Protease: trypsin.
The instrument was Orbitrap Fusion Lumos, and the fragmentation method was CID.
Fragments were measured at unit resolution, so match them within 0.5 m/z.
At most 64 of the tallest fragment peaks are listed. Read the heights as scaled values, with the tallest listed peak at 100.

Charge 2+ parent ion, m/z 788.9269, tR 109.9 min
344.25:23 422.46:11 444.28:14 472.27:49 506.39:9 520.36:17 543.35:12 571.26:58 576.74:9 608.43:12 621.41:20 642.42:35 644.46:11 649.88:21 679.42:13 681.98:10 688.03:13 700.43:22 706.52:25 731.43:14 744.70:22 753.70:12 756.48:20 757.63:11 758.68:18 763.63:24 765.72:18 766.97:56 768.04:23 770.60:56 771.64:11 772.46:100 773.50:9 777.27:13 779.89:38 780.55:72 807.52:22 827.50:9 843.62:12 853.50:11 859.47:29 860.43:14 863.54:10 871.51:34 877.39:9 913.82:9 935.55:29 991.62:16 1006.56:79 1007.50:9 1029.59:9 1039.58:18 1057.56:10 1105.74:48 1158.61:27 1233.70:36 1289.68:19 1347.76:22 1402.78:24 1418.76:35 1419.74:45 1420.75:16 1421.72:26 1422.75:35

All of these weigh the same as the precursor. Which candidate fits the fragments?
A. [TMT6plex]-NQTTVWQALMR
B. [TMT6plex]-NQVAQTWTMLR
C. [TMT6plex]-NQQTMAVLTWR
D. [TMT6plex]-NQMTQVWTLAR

Answer: B, [TMT6plex]-NQVAQTWTMLR.

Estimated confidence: 99%
Ion assignments:
* 1006.56 = y8
* 571.26 = b3
* 770.60 = b5
* 472.27 = b2
* 1105.74 = y9
* 779.89 = p-H2O++
* 1233.70 = y10
* 642.42 = b4
* 871.51 = b6
* 935.55 = y7
* 1158.61 = b8
* 706.52 = y5
* 1402.78 = b10
* 344.25 = b1
* 807.52 = y6
* 1289.68 = b9
* 1039.58 = b7-H2O
* 520.36 = y4
* 444.28 = a2
* 543.35 = a3
* 853.50 = b6-H2O
* 771.64 = b5 iso1
* 1057.56 = b7
* 1029.59 = a7
* 1007.50 = y8 iso1